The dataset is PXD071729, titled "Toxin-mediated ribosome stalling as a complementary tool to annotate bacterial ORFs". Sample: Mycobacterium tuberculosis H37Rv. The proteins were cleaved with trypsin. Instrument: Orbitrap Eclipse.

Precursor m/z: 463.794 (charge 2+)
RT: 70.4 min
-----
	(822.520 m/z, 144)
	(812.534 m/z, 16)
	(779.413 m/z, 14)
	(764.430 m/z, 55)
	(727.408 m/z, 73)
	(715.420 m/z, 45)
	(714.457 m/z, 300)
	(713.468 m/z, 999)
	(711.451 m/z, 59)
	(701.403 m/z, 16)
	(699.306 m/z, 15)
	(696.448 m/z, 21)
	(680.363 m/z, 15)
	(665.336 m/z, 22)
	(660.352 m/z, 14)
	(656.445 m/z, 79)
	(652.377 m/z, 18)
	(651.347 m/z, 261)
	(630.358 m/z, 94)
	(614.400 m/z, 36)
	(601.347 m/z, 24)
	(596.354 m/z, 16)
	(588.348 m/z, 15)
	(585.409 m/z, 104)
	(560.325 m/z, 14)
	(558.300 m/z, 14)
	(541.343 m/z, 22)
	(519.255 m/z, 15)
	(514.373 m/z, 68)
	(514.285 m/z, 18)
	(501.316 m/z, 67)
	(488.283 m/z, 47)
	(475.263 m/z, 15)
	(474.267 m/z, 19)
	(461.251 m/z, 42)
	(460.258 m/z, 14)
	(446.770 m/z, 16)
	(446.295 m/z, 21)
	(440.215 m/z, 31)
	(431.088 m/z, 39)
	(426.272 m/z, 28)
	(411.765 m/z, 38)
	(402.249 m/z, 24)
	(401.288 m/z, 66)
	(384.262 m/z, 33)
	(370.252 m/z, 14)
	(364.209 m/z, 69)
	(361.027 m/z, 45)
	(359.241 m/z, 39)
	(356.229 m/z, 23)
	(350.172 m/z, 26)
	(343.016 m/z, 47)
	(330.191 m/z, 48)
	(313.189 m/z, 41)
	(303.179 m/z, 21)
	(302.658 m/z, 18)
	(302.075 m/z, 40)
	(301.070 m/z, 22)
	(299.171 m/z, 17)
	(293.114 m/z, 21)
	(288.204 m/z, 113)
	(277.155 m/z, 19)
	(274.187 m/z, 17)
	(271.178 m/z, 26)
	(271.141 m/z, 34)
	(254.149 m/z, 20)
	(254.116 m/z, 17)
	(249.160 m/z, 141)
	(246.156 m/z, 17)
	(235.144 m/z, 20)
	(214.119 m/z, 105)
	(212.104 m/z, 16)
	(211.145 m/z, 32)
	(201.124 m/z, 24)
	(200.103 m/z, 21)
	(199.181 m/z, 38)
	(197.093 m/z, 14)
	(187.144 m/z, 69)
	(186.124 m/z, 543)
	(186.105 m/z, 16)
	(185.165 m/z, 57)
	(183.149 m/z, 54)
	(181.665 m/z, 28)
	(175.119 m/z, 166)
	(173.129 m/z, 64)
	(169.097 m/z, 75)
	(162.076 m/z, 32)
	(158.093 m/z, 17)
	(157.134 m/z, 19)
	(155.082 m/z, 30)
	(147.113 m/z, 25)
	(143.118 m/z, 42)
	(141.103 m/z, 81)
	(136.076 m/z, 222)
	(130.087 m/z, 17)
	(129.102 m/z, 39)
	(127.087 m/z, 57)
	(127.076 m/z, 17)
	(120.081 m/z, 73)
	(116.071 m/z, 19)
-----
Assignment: NVGAAILIR (99%)
Elemental formula: C41H75N13O11 | Explained intensity: 41% | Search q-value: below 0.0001
Labelled peaks:
m/z 158.093: y_1-17
m/z 175.119: y_1
m/z 186.124: a_2
m/z 197.093: b_2-17
m/z 200.103: internal GAA
m/z 214.119: b_2
m/z 254.116: b_3-17
m/z 271.141: b_3
m/z 271.178: y_2-17
m/z 288.204: y_2
m/z 299.171: internal VGAA
m/z 313.189: internal GAAI
m/z 384.262: y_3-17
m/z 401.288: y_3
m/z 514.373: y_4
m/z 585.409: y_5
m/z 656.445: y_6
m/z 696.448: y_7-17
m/z 713.468: y_7
m/z 812.534: y_8
Looks chimeric with: YLYEIAR, charge 2, m/z 464.25; its peaks: y_2 246.156, b_2 277.155, y_3 359.241, b_3 440.215, y_4 488.283, y_5 651.347, y_6 764.430